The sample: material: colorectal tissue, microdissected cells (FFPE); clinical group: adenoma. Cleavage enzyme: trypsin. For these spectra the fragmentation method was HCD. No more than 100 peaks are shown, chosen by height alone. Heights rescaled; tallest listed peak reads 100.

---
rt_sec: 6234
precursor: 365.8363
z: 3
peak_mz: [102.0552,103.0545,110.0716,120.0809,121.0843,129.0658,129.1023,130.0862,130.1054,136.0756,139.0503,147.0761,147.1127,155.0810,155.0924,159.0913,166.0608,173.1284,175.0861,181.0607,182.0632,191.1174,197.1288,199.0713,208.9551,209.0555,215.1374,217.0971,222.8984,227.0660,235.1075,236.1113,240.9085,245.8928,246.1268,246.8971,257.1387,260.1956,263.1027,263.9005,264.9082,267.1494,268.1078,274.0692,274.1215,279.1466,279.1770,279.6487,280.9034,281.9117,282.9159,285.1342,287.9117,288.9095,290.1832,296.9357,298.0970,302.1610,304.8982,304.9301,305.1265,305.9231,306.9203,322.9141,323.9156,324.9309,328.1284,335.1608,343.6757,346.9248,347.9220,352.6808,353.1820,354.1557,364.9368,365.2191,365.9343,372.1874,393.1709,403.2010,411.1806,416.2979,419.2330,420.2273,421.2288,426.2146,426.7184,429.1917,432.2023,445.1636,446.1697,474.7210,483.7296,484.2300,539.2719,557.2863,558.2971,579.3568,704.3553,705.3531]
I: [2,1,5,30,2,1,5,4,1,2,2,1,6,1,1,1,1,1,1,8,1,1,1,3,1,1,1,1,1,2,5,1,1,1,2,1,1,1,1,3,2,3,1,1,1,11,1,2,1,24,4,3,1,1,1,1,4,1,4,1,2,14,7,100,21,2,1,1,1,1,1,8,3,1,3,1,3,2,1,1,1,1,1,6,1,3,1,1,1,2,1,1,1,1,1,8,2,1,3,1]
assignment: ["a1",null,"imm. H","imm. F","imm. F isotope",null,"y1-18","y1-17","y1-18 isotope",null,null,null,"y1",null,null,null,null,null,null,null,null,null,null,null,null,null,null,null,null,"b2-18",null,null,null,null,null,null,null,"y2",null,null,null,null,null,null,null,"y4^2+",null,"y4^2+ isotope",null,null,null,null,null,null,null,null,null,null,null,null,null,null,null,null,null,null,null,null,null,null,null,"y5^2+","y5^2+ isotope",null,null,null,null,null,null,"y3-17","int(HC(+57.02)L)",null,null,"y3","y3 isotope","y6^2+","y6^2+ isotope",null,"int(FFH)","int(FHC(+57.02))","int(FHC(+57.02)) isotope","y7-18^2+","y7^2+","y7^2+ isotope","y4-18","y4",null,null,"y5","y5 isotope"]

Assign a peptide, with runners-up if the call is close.
EDFFHC(+57.02)LK
Certainty: high, 99%